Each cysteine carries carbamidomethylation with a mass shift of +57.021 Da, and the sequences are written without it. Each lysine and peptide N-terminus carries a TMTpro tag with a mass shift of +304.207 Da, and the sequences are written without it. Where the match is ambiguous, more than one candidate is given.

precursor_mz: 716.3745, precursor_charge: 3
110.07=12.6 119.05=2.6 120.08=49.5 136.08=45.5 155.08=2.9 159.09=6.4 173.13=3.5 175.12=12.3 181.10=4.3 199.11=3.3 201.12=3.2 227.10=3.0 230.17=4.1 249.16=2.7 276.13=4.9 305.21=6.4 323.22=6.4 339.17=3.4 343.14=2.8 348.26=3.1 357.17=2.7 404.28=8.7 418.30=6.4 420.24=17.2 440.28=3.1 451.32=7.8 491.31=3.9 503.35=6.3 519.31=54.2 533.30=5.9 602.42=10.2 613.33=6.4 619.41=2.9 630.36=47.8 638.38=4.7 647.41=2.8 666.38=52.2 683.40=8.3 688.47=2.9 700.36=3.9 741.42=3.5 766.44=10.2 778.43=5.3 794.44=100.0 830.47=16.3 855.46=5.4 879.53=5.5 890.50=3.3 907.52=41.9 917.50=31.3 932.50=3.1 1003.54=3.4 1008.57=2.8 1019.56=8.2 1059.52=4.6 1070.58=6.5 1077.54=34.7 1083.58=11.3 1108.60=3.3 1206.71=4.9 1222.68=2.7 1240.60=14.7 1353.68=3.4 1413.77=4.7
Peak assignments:
* 120.08 = imm(F)
* 136.08 = imm(Y)
* 155.08 = internal-PG
* 173.13 = internal-SL-28
* 175.12 = y1
* 201.12 = internal-SL
* 276.13 = internal-FQ
* 305.21 = whole tag
* 357.17 = internal-PGTT
* 420.24 = b1
* 491.31 = a2
* 519.31 = b2
* 533.30 = y5
* 613.33 = y6-17
* 630.36 = y6
* 638.38 = a3
* 666.38 = b3
* 700.36 = y7-17
* 766.44 = a4
* 794.44 = b4
* 830.47 = y8
* 879.53 = a5
* 890.50 = b5-17
* 907.52 = b5
* 917.50 = y9
* 1059.52 = y10-18
* 1070.58 = b6
* 1077.54 = y10
* 1240.60 = y11
* 1353.68 = y12
Candidates, best first:
  DVFQLYCSLSPGTTVR | 99%
Modifications: only the fixed ones | Elemental formula: C89[13C]7H152N22[15N]2O29S | Calculated monoisotopic mass: 2146.1053 Da | Mass error: -1.7 ppm | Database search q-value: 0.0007 | From protein: NPR2-like, GATOR1 complex subunit (Nprl2, A0A8I5Y165) | Protein positions: 304-319 | Species: Rattus norvegicus | Order taken from the database: L9-S10, G12-V15

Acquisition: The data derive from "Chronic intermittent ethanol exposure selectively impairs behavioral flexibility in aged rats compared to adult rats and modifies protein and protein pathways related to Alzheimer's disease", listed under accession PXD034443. Species sampled: Rattus norvegicus. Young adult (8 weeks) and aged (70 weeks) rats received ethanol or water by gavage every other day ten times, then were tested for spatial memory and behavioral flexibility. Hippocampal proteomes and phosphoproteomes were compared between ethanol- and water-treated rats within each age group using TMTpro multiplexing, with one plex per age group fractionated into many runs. Protease for the digest: trypsin. Measured on Q Exactive HF.